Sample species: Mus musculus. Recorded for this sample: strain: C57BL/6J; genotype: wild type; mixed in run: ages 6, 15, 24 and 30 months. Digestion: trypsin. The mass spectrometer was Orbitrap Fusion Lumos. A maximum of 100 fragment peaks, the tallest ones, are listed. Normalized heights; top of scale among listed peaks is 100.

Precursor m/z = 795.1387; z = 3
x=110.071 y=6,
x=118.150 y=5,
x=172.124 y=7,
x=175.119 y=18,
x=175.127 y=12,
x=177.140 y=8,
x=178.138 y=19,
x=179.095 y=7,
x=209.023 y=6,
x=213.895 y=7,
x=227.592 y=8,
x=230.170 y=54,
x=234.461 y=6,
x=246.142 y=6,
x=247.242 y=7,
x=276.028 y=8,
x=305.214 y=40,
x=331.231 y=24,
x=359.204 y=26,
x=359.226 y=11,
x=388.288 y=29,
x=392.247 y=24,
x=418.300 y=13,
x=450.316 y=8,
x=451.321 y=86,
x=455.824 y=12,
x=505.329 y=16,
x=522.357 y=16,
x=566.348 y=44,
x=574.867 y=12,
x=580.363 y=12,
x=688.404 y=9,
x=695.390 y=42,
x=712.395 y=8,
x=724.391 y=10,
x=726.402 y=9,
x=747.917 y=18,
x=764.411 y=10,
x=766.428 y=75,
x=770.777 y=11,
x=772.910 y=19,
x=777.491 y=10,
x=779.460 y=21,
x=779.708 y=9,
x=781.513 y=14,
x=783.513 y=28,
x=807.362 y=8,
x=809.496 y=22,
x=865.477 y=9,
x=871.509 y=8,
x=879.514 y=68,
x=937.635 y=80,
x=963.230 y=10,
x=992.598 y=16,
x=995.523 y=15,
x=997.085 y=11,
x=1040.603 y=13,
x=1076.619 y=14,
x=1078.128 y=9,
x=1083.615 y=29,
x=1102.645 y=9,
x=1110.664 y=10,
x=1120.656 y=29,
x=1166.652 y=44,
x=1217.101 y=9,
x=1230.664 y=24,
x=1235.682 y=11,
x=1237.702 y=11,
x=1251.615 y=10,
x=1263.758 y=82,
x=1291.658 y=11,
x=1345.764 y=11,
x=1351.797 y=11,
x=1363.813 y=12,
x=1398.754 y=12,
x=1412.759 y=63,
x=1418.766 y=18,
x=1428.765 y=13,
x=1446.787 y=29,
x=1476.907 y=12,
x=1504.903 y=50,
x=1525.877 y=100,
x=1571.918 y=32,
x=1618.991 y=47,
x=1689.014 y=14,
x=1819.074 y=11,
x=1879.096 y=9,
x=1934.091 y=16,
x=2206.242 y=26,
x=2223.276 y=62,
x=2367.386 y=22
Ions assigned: 451.321: y1 +K(tmtpro); 566.348: y2 +D; 695.390: y3 +E; 766.428: y4 +A; 879.514: y5 +L; 992.598: y6 +I; 1120.656: y7 +Q; 1235.682: y8 +D; 1446.787: y10 +PN; 1879.096: y11 +K(tmtpro); 392.247: b1 +(tmtpro)-S; 505.329: b2 +L; 937.635: b3 +K(tmtpro); 574.867: b5++ +PN; 1263.758: b6 +D; 1504.903: b8 +QI; 809.496: b9++ +L; 1689.014: b10 +A; 1102.645: y7-H2O; 1428.765: y10-H2O; 1476.907: a8; 305.214: tag ion
Top hit: (tmtpro)-SLK(tmtpro)PNDQILAEDK(tmtpro) (99%)
Elemental formula: C87[13C]21H182N20[15N]6O32
Calculated mass: 2382.3940 Da
Matched intensity: 40%
Backbone bonds with an ion: 11 of 12
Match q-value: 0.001
Precursor neutral mass: 2382.394 Da
Cleavage: one end was not made by the enzyme